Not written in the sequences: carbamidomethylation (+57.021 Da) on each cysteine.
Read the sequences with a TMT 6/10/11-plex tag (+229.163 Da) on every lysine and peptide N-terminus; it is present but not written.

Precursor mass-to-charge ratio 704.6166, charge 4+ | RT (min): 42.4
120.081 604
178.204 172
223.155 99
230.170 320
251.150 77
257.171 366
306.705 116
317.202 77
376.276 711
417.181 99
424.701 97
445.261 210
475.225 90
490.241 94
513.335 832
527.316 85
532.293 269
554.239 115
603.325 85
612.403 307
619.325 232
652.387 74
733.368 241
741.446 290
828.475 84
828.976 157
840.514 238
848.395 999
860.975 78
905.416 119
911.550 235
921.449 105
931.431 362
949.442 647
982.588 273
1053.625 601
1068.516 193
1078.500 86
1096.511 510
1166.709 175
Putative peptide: SQSSNDTFPTAM[+15.9949]HIAAAVEVHK
Conf.: almost certain
Mods: oxidation on M12
Chemical formula: C116[13C]8H197N31[15N]2O39S
Calculated monoisotopic mass: 2814.4376 Da
Mass error: -0.1 ppm
Intensity explained: 91%
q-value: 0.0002
Source protein: Fumarate hydratase, mitochondrial (Fh, P97807)
Protein positions: 181-202
Species: Mus musculus
Explained peaks:
  376.28 y1
  513.34 y2
  257.17 y2²⁺
  612.40 y3
  306.71 y3²⁺
  741.45 y4
  840.51 y5
  911.55 y6
  982.59 y7
  1053.63 y8
  527.32 y8²⁺
  1166.71 y9
  652.39 y10²⁺
  317.20 b1
  445.26 b2
  532.29 b3
  619.33 b4
  733.37 b5
  848.40 b6
  949.44 b7
  1096.51 b8
  931.43 b7-H2O
  1078.50 b8-H2O
  921.45 a7
  1068.52 a8
  223.16 internal HI-CO
  251.15 internal HI
  417.18 internal PTAM[+15.9949]
  554.24 internal PTAM[+15.9949]H
  120.08 F immonium
  230.17 cleaved tag

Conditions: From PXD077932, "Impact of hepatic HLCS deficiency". The sample is from Mus musculus. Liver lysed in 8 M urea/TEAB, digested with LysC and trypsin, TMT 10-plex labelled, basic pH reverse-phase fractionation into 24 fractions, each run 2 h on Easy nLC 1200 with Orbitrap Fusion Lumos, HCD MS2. The sample: run type: fraction series; material: liver; genotype: Hlcs floxed; time: 24 h fasted; tmt mix: eGFP-injected control and iCre-injected Hlcs liver knockout; fraction: 2. Cleavage enzyme: trypsin. Instrument = Orbitrap Fusion Lumos; fragmentation = HCD.